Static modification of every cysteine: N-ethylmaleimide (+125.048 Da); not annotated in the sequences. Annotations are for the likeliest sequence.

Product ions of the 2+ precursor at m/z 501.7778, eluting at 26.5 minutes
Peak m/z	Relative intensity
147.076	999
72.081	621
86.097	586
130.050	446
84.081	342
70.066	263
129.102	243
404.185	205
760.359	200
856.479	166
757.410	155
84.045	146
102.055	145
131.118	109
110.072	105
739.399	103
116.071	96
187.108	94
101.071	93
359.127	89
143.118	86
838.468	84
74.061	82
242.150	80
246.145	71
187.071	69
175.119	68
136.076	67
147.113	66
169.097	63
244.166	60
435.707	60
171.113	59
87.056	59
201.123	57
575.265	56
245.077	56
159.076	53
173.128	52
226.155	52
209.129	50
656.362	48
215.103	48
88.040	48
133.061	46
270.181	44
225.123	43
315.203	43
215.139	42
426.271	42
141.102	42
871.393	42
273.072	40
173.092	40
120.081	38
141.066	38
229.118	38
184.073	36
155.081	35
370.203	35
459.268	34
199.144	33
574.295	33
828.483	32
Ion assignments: y1 147.076, immonium V 72.081, y1-NH3 130.050, immonium K-NH3 84.081, immonium P 70.066, b8 856.479, b7 757.410, immonium E-H2O 84.045, immonium E 102.055, b7-H2O 739.399, immonium Q 101.071, b8-H2O 838.468, immonium T 74.061, y2 246.145, int. TV 201.123, int. TV-CO 173.128, b2 226.155, b2-NH3 209.129, b6 656.362, b4 426.271, y2-NH3 229.118, b7-H2O 2+ 370.203, a8 828.483
Interpretation: KPTVTETVQ, probability 99%
Formula: C43H75N11O16 | Share of listed intensity explained: 55% | Bond coverage: 5 of 8 | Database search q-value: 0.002 | Taxon: Caenorhabditis elegans | Termini: one end was not made by the enzyme

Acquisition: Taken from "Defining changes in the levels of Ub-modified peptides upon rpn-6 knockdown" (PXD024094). Sample origin: Caenorhabditis elegans. Experimental condition: material: whole worms; genotype: wild type; time: day 5 of adulthood; extract: diGly (K-ε-GG) peptide enrichment; treatment: vector RNAi (control). Proteolysis: trypsin. Acquisition details: instrument Q Exactive HF, fragmentation HCD.